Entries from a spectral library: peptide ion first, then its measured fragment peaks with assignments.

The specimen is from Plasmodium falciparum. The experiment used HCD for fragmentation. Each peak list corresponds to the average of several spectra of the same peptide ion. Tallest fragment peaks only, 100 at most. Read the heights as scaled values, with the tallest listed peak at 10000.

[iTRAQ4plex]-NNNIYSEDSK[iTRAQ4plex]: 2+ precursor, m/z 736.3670
378.25 = 10000 "y2", 575.79 = 9907, 487.24 = 4661 "b3", 600.32 = 3755 "b4", 872.41 = 2937 "y6", 291.21 = 2822 "y1", 709.35 = 2135 "y5", 572.33 = 1664 "a4", 493.27 = 1342 "y3", 727.85 = 1210 "precursor-NH3 2+",
508.79 = 1140, 622.32 = 900 "y4", 607.35 = 894, 145.11 = 875 "cleaved tag", 392.26 = 845, 444.26 = 826, 596.93 = 803, 574.78 = 787, 763.38 = 746 "b5", 714.38 = 715,
935.43 = 708, 640.93 = 697, 1006.46 = 694, 459.24 = 682 "a3", 533.27 = 658, 727.36 = 641 "precursor-H2O 2+", 693.37 = 608, 692.42 = 593, 985.50 = 570 "y7", 804.38 = 568,
713.88 = 550, 593.34 = 539, 470.21 = 513 "b3-NH3", 733.35 = 513, 722.38 = 483, 614.94 = 463, 1094.49 = 462 "b8", 360.24 = 452 "y2-H2O", 614.33 = 447, 373.19 = 436 "b2",
503.29 = 435, 719.35 = 426, 756.40 = 420, 662.31 = 418, 259.15 = 414 "b1", 604.30 = 409 "y4-H2O", 658.94 = 405, 507.78 = 386, 618.30 = 362, 404.30 = 354,
502.31 = 349, 348.24 = 346, 622.92 = 345, 555.30 = 334, 330.70 = 329, 544.94 = 319, 595.30 = 314, 377.25 = 310, 430.88 = 305, 402.25 = 303,
246.19 = 302, 443.26 = 285, 850.43 = 279, 376.24 = 265, 678.36 = 262, 854.40 = 260 "y6-H2O", 586.94 = 242, 442.22 = 237, 301.20 = 233, 576.84 = 233,
570.95 = 228, 333.19 = 227, 660.39 = 226, 212.10 = 222, 599.32 = 220, 887.52 = 220, 195.04 = 219, 494.79 = 217, 209.06 = 216, 388.27 = 211,
136.08 = 210 "Imm-Y", 818.39 = 210, 630.00 = 204, 562.94 = 204, 257.01 = 198, 568.94 = 198, 627.96 = 198, 583.29 = 197 "b4-NH3", 882.40 = 194, 833.41 = 193,
480.75 = 191, 181.06 = 190, 418.23 = 190, 226.08 = 189, 566.78 = 188, 629.67 = 188, 565.96 = 184, 435.27 = 183, 212.07 = 182, 591.94 = 181
Match probability: 0.99

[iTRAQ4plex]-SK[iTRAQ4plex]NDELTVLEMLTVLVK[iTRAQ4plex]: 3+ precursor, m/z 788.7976
709.39 = 10000 "b10 2+", 529.79 = 9597 "b7-H2O 2+", 291.22 = 8845 "y1", 538.80 = 7410 "b7 2+", 390.28 = 5700 "y2", 588.33 = 5190 "b8 2+", 503.37 = 4825 "y3", 579.32 = 4805 "b8-H2O 2+", 703.48 = 4767 "y5", 136.08 = 3731,
644.87 = 3600 "b9 2+", 602.44 = 3127 "y4", 488.27 = 2977 "b6 2+", 431.73 = 2338 "b5 2+", 816.57 = 2242 "y6", 367.21 = 2147 "b4 2+", 183.15 = 2045, 716.36 = 1903, 774.91 = 1800 "b11 2+", 872.97 = 1749 "b13-H2O 2+",
516.78 = 1730, 175.11 = 1571, 243.13 = 1524 "int. EL", 903.51 = 1502, 201.12 = 1474 "int. TV", 110.07 = 1473, 173.52 = 1413, 529.29 = 1412, 786.43 = 1410, 145.11 = 1402 "cleaved tag",
528.79 = 1388, 947.62 = 1388 "y7", 228.14 = 1386, 1076.67 = 1383, 733.41 = 1366 "b4", 885.50 = 1312, 510.29 = 1311, 215.14 = 1297 "int. LT", 708.40 = 1281, 184.07 = 1266,
537.28 = 1265, 175.12 = 1228, 804.45 = 1225, 211.01 = 1125, 1058.56 = 1121, 820.43 = 1079, 862.45 = 1076 "b5", 201.16 = 1074, 229.12 = 1071, 454.28 = 1051,
438.28 = 1036, 800.47 = 997, 602.80 = 987, 173.13 = 976 "int. TV-CO", 975.54 = 970 "b6", 1175.66 = 961 "b8", 1021.54 = 958, 538.30 = 949, 760.43 = 945, 233.13 = 893,
404.30 = 882, 610.32 = 846, 772.91 = 833, 644.37 = 829, 730.40 = 823, 659.34 = 799, 574.33 = 798, 1171.63 = 795, 1016.59 = 792, 353.23 = 788,
314.21 = 770 "int. LTV", 211.14 = 743, 199.18 = 735, 477.24 = 715, 578.32 = 711, 907.50 = 704, 216.10 = 704, 213.16 = 693 "int. VL", 159.09 = 692, 729.49 = 691,
185.17 = 680 "int. VL-CO", 487.27 = 668, 430.73 = 653, 689.39 = 649, 261.12 = 649, 715.86 = 645, 1131.63 = 644, 516.29 = 637, 129.10 = 635, 258.19 = 624,
914.55 = 620, 764.37 = 618, 374.18 = 617 "int. LEM", 228.18 = 615, 643.87 = 615, 231.17 = 608, 587.83 = 601, 590.32 = 601, 948.61 = 595 "y7 iso1", 706.39 = 593
Match probability: 0.99

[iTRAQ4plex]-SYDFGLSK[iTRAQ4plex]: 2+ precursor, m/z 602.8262
1060.54 = 10000, 695.42 = 8412 "y5", 510.23 = 7844 "b3", 548.35 = 4118 "y4", 378.25 = 3716 "y2", 973.51 = 3169 "y7", 810.45 = 3017 "y6", 145.11 = 2677 "cleaved tag", 714.32 = 2225 "b5", 291.21 = 2149 "y1",
232.14 = 1864 "b1", 491.33 = 1218 "y3", 657.30 = 1179 "b4", 145.11 = 1116, 593.82 = 1116 "precursor-H2O 2+", 827.40 = 1027 "b6", 1042.53 = 993, 204.15 = 992 "a1", 232.14 = 750, 395.20 = 685 "b2",
629.31 = 551 "a4", 291.22 = 525, 204.14 = 462, 799.41 = 453 "a6", 932.45 = 443, 914.44 = 419 "b7", 136.08 = 415 "Imm-Y", 163.12 = 361, 110.07 = 344, 551.32 = 313,
228.18 = 302, 366.13 = 278, 1061.64 = 273, 694.42 = 248, 1059.54 = 248, 412.23 = 234, 677.41 = 229 "y5-H2O", 896.43 = 224 "b7-H2O", 438.25 = 219, 163.12 = 199,
367.21 = 197 "a2", 360.24 = 195 "y2-H2O", 570.22 = 175, 146.11 = 172 "cleaved tag iso1", 492.22 = 168 "b3-H2O", 1071.53 = 164, 320.12 = 158 "int. DFG", 214.13 = 150, 1024.52 = 146, 693.42 = 143,
513.31 = 138, 955.50 = 138 "y7-H2O", 279.10 = 132 "int. YD", 530.34 = 132 "y4-H2O", 790.48 = 130, 593.32 = 129, 587.82 = 129, 792.44 = 128 "y6-H2O", 592.81 = 123, 793.41 = 115 "y6-NH3",
552.21 = 110, 594.36 = 109, 677.39 = 104, 144.11 = 104, 367.21 = 101
Match probability: 0.99

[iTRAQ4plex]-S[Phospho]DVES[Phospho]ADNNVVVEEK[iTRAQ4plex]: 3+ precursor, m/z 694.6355
747.44 = 10000 "y5", 648.37 = 9980 "y4", 291.22 = 8188 "y1", 549.30 = 6255 "y3", 420.26 = 6187 "y2", 136.06 = 5327, 152.06 = 5220, 136.08 = 3760, 531.29 = 3696 "y3-H2O", 526.20 = 3481 "b3",
655.25 = 2786 "b4", 561.20 = 2507, 402.25 = 2404 "y2-H2O", 569.71 = 2201, 384.16 = 2191, 1138.42 = 2061 "b9-H3PO4", 795.31 = 2056 "b6-H3PO4", 102.06 = 2031 "Imm-E", 129.10 = 1820, 619.25 = 1776,
145.11 = 1697 "cleaved tag", 618.70 = 1694, 645.35 = 1622, 498.21 = 1555 "a3", 910.33 = 1547 "b7-H3PO4", 229.09 = 1541 "int. NN", 212.07 = 1523, 512.21 = 1486, 171.15 = 1454 "int. VV-CO", 455.67 = 1415,
724.27 = 1387 "b5-H3PO4", 588.23 = 1237, 312.05 = 1219, 230.08 = 1168 "int. DN", 199.14 = 1119 "int. VV", 147.11 = 1082, 110.07 = 1019, 398.16 = 1011, 812.36 = 997, 329.16 = 989 "b2-H3PO4",
330.06 = 981, 1040.44 = 976, 819.37 = 967, 133.04 = 966, 185.17 = 952, 185.06 = 940, 557.27 = 940 "b4-H3PO4", 229.12 = 933 "int. VE", 427.14 = 932 "b2", 1024.38 = 916 "b8-H3PO4",
201.12 = 905 "int. VE-CO", 184.07 = 874, 228.18 = 868, 130.09 = 854, 175.12 = 847, 171.08 = 835, 186.12 = 824, 259.15 = 801, 486.28 = 781, 646.36 = 780,
327.09 = 778, 547.20 = 744, 679.33 = 744, 245.08 = 738, 373.20 = 729, 1236.40 = 723 "b9", 448.23 = 707, 941.41 = 688, 241.08 = 669, 883.40 = 665,
846.36 = 655, 538.69 = 641, 611.29 = 641, 1023.42 = 641, 712.34 = 630, 405.26 = 626, 758.36 = 622, 428.23 = 620 "b3-H3PO4", 280.10 = 618, 846.51 = 618 "y6",
467.15 = 613 "int. VES[Phospho]A", 442.20 = 609, 793.39 = 609, 697.33 = 600, 512.70 = 588, 513.70 = 585, 173.06 = 579, 596.74 = 567, 101.07 = 566, 228.13 = 563,
258.14 = 562, 668.74 = 560, 538.20 = 554, 212.10 = 545, 240.10 = 544, 226.12 = 529, 490.18 = 518, 570.26 = 516, 404.30 = 516, 529.27 = 508
Match probability: 0.99